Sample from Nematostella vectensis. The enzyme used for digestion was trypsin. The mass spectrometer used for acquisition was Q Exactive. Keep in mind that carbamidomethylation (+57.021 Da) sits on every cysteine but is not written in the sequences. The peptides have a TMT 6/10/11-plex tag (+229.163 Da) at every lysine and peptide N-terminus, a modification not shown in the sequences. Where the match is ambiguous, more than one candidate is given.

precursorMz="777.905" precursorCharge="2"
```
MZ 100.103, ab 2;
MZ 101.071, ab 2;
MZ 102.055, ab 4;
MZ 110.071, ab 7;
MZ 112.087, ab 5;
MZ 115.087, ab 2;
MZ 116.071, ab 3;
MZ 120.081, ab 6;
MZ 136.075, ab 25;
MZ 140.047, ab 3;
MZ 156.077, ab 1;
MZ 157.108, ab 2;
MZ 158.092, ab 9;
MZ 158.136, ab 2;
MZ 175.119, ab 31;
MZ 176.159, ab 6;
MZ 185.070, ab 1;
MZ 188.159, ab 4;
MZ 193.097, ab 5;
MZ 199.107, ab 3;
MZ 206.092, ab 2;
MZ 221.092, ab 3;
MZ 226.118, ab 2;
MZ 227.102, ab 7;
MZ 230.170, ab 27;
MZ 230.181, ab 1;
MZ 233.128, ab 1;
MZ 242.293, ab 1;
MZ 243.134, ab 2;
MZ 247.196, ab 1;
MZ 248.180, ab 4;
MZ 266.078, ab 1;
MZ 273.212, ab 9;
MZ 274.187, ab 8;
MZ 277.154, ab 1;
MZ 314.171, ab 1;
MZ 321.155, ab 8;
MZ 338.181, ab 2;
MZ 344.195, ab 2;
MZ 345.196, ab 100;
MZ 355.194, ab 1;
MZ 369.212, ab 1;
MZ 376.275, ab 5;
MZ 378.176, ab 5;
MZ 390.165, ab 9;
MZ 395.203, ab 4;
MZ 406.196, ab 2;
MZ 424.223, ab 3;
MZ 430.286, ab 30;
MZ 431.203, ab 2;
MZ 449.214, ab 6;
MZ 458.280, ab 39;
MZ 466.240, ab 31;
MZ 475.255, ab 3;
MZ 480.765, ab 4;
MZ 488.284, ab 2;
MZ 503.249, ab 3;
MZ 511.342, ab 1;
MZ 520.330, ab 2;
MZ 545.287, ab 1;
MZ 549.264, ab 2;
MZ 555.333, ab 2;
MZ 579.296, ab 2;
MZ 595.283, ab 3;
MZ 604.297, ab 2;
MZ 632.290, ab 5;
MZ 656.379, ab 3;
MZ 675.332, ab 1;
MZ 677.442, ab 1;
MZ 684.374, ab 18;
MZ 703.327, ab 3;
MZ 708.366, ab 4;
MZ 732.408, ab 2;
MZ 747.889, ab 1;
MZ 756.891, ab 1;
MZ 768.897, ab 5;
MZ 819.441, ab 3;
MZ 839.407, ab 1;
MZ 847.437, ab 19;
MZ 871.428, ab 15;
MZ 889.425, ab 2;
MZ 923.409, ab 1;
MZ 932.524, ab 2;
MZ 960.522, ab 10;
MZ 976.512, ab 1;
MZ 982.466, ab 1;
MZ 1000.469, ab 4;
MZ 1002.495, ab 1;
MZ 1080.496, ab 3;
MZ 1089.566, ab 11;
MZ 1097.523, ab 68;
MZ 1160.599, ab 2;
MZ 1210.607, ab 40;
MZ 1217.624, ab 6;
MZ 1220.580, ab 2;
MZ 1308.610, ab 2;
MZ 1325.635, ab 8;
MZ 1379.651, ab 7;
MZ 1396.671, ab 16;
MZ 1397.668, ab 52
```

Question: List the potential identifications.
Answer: DIPEYLEAGYR
Probability correct: 0.99
Alternatives: n/a

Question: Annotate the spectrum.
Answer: 102.06 = imm. E | 112.09 = imm. R-NH3 | 136.08 = imm. Y | 157.11 = y1-H2O | 158.09 = y1-NH3 | 175.12 = y1 | 193.10 = GY-CO internal | 199.11 = PE-CO internal | 221.09 = GY internal | 227.10 = PE internal | 230.17 = whole tag | 243.13 = LE internal | 277.15 = YL internal | 314.17 = LEA internal | 321.16 = y2-NH3 | 338.18 = y2 | 345.20 = b1 | 378.18 = y3-NH3 | 390.17 = PEY internal | 395.20 = y3 | 406.20 = EYL internal | 430.29 = a2 | 449.21 = y4-NH3 | 458.28 = b2 | 466.24 = y4 | 503.25 = IPEY internal | 549.26 = y9++ | 555.33 = b3 | 595.28 = y5 | 632.29 = PEYLE internal | 656.38 = a4 | 684.37 = b4 | 703.33 = PEYLEA internal | 708.37 = y6 | 768.90 = prec-H2O++ | 819.44 = a5 | 847.44 = b5 | 871.43 = y7 | 932.52 = a6 | 960.52 = b6 | 982.47 = y8-H2O | 1000.47 = y8 | 1080.50 = y9-NH3 | 1089.57 = b7 | 1097.52 = y9 | 1160.60 = b8 | 1210.61 = y10 | 1217.62 = b9